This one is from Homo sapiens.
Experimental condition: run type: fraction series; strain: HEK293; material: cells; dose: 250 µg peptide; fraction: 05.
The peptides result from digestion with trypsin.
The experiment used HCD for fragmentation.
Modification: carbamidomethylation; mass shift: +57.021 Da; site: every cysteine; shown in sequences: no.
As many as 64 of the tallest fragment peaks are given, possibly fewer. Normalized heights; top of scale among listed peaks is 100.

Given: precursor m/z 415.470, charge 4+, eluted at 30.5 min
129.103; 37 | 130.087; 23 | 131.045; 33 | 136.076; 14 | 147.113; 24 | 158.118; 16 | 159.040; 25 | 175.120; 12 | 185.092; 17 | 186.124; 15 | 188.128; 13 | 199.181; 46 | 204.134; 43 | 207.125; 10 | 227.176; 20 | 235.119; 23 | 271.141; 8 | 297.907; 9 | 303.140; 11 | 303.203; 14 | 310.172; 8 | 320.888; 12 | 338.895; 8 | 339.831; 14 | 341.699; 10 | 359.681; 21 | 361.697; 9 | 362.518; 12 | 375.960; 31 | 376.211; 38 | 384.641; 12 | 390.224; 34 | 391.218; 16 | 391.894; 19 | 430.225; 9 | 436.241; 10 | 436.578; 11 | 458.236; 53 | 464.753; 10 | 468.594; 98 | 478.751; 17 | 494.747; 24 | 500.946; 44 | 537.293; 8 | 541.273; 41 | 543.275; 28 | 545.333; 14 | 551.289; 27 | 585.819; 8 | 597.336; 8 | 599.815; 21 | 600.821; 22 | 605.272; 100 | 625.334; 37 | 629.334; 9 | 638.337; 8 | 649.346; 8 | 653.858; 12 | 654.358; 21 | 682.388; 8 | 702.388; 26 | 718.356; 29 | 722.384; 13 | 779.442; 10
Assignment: [Carbamyl]-DPPHRPHPHELVGK
Certainty: strong, 90%
Close rivals: none close
Theoretical neutral mass: 1657.8437 Da | Bond coverage: 9 of 13 | Protein: Transcription factor p65 (RELA, Q04206) | Location: 80-93 | Species: Homo sapiens | Neutral mass: 1657.851 Da
Identified fragments: 468.594 -> y12^3+ | 500.946 -> y13^3+ | 204.134 -> y2 | 376.211 -> y13^4+ 13C | 129.103 -> y1-18 | 625.334 -> int. PHRPH | 390.224 -> y7^2+ | 131.045 -> a1 | 375.960 -> y13^4+ | 702.388 -> y12^2+ | 159.040 -> b1 | 147.113 -> y1 | 130.087 -> y1-17 | 391.218 -> int. PHR | 186.124 -> y2-18 | 303.203 -> y3 | 545.333 -> y5 | 722.384 -> int. PPHRPH | 653.858 -> y11^2+ | 436.578 -> y11^3+ 13C | 779.442 -> y7 | 341.699 -> y6^2+ | 436.241 -> y11^3+ | 682.388 -> y6